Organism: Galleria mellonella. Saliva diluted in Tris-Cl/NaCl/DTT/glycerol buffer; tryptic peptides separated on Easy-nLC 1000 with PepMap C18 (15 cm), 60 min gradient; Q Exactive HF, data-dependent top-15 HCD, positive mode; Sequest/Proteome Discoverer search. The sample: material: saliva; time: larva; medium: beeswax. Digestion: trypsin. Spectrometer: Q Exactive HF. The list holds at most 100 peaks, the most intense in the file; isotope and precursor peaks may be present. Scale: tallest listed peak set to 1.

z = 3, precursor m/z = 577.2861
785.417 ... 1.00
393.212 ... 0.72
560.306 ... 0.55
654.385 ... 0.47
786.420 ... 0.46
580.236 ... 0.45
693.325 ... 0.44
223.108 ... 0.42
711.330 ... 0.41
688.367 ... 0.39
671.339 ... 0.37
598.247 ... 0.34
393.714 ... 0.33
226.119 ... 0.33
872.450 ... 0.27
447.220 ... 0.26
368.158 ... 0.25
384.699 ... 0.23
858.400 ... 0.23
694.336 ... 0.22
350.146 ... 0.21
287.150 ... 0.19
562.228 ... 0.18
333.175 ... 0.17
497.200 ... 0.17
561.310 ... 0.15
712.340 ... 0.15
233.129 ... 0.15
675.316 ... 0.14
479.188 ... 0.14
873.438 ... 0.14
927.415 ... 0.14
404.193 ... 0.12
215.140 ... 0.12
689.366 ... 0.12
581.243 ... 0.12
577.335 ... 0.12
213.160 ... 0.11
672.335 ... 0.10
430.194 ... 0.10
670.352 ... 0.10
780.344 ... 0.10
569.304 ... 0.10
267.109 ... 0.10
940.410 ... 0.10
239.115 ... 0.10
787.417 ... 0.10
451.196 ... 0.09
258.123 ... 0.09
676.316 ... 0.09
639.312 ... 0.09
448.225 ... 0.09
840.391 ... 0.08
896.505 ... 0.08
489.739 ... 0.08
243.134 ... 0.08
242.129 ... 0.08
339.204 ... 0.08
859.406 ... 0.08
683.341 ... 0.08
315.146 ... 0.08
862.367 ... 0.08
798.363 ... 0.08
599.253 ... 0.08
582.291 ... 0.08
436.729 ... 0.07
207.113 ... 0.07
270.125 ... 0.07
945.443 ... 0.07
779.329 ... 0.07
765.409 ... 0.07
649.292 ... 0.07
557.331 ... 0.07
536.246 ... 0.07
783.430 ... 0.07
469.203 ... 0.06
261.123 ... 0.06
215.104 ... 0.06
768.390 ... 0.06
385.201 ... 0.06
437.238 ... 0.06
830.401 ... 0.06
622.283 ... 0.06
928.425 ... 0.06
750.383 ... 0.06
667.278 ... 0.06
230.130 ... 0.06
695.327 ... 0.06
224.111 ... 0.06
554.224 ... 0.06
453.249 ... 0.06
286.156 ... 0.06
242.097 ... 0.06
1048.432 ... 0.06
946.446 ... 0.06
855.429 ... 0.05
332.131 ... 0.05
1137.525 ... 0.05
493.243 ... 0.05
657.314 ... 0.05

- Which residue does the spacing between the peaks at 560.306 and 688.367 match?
  A difference of 128.061 is observed; it matches glutamine (Q), residue mass 128.059.

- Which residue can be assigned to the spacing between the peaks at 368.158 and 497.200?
  Measured gap 129.042 versus residue mass 129.043: a match to glutamate (E).

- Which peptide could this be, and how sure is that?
  ETHETLFSPQLNGEK (99%)

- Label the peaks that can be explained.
  785.42 y7, 393.21 y7^2, 560.31 y5, 786.42 y7 iso1, 580.24 b5-H2O, 693.33 b6-H2O, 711.33 b6, 688.37 y6, 671.34 y6-NH3, 598.25 b5, 393.71 y7^2 iso1, 226.12 internal PQ, 872.45 y8, 447.22 y4, 368.16 b3, 384.70 y7-NH3^2, 858.40 b7, 350.15 b3-H2O, 333.18 y3, 497.20 b4, 561.31 y5 iso1, 712.34 b6 iso1, 479.19 b4-H2O, 927.42 b8-H2O, 215.14 internal TL, 689.37 y6 iso1, 581.24 b5-H2O iso1, 430.19 y4-NH3, 670.35 y6-H2O, 267.11 internal HE, 239.12 internal TH, 787.42 y7 iso2, 639.31 internal PQLNGE, 448.23 y4 iso1, 840.39 b7-H2O, 339.20 internal PQL, 859.41 b7 iso1, 683.34 a6, 599.25 b5 iso1, 436.73 y8^2, 945.44 b8, 469.20 a4, 768.39 y7-NH3, 385.20 y7-NH3^2 iso1, 830.40 a7, 928.43 b8-H2O iso1, 750.38 y13^2, 453.25 internal PQLN, 946.45 b8 iso1, 855.43 y8-NH3

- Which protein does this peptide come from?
  Spermine oxidase-like isoform X1 (LOC113512265, A0ABM3MA58), residues 292 to 306.